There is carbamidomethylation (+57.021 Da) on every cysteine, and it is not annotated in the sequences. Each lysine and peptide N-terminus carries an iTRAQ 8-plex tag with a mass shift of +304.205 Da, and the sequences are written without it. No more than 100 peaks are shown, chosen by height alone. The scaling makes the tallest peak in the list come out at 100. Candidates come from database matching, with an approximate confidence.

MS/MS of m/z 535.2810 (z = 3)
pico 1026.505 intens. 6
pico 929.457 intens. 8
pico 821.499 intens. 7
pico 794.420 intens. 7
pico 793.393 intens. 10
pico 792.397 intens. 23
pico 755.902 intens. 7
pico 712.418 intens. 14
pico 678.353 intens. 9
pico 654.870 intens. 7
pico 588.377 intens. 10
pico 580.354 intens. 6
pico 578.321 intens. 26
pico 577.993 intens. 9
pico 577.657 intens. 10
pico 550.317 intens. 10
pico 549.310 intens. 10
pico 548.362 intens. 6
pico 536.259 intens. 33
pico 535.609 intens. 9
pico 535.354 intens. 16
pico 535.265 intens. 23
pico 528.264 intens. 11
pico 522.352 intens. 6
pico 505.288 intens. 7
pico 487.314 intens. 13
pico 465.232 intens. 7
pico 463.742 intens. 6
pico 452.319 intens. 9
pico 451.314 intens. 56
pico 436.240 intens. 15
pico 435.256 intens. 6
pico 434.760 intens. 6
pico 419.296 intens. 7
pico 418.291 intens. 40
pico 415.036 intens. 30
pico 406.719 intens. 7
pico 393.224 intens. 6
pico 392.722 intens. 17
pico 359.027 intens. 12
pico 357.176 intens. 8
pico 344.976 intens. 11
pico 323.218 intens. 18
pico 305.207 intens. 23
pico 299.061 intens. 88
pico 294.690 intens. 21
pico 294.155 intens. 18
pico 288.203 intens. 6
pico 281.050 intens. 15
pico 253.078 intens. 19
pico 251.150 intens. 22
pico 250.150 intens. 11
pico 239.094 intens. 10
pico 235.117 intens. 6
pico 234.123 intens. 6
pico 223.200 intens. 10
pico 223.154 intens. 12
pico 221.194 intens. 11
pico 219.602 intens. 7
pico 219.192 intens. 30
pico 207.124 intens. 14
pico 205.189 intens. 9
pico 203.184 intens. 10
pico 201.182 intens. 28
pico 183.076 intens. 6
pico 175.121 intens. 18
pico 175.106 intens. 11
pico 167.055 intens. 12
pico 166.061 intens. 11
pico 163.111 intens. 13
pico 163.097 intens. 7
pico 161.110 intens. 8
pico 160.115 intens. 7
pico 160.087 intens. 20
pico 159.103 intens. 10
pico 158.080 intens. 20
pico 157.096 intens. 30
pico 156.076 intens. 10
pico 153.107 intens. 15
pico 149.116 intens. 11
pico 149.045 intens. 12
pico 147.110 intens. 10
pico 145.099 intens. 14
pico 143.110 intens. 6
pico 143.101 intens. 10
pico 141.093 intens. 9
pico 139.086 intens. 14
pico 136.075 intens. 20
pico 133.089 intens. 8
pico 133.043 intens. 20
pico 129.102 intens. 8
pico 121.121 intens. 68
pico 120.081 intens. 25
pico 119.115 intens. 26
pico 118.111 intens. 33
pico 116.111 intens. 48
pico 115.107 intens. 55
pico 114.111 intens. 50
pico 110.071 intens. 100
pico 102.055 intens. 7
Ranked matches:
#1 LCPHNEIFNR: near certain, 99%
Formula: C63[13C]7H110N21[15N]O19S
Precursor mass error: -2.0 ppm
Matched intensity: 36%
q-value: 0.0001
From protein: Obstructor F2 (A0A6S4IPB2)
Protein's organism: Penaeus vannamei
Order not shown by the fragments: I7-N9
Annotation: immonium E 102.055; immonium H 110.071; reporter 114.111; reporter 115.107; reporter 116.111; reporter 118.111; reporter 119.115; reporter 121.121; immonium C(cam) 133.043; y1+ 175.121; internal NEI 357.176; b4++ 406.719; b1+ 418.291; b1+ iso1 419.296; b5++ 463.742; y7++ 465.232; b6++ 528.264; y4+ 549.310; b2+ 578.321; y5+ 678.353; y6+ 792.397; b4-H2O+ 794.420; y7+ 929.457; y8+ 1026.505

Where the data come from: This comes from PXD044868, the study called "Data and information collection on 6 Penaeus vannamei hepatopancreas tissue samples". The material is from Penaeus vannamei. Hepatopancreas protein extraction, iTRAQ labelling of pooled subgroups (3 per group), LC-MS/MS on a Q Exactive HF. Sample details: material: hepatopancreas; treatment: white spot syndrome virus infection; time: 12 h post infection. Enzyme: trypsin. Spectrometer: Q Exactive HF.